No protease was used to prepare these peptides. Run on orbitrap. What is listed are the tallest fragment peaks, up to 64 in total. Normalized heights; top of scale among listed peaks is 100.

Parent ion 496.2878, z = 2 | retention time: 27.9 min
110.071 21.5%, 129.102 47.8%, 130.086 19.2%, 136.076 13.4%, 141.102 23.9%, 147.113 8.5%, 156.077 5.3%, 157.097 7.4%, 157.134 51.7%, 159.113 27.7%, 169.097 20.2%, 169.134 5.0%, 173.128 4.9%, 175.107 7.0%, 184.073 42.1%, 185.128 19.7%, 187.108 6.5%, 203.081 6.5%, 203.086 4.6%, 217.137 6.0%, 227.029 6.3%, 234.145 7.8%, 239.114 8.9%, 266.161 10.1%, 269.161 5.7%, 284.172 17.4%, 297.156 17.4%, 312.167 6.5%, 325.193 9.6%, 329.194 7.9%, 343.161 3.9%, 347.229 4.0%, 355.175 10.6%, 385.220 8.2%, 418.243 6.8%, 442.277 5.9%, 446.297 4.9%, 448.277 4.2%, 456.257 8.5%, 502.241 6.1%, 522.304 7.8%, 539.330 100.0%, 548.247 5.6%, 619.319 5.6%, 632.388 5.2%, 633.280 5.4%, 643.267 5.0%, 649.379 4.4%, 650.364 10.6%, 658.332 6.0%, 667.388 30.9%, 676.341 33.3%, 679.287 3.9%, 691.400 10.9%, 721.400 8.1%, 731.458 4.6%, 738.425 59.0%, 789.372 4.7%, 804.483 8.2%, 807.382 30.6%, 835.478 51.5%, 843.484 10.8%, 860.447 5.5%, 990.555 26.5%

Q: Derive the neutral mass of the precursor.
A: 990.561 Da, where the mass equals 2 times (m/z − 1.00728).

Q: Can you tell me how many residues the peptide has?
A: The peptide is 10 residues long.

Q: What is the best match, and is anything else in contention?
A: GVPAQPLGPR (high, 99%)

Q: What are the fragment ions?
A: 539.330 (y(5)+) | 738.425 (y(7)+) | 835.478 (y(8)+) | 129.102 (a(2)+) | 667.388 (y(6)+) | 297.156 (internal PAQ) | 650.364 (y(6)-NH3+) | 721.400 (y(7)-NH3+) | 329.194 (y(3)+) | 522.304 (y(5)-NH3+) | 157.097 (b(2)+) | 418.243 (y(8)++) | 312.167 (y(3)-NH3+) | 442.277 (y(4)+)

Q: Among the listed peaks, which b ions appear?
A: b2.

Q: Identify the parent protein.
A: Intercellular adhesion molecule 1 (ICAM1, P05362), residues 344 to 353.

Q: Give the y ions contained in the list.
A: y3, y4, y5, y6, y7 and y8.

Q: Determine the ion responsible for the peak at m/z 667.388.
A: The peak at m/z 667.388 belongs to y(6)+, i.e. the last 6 residues (QPLGPR), charge 1+.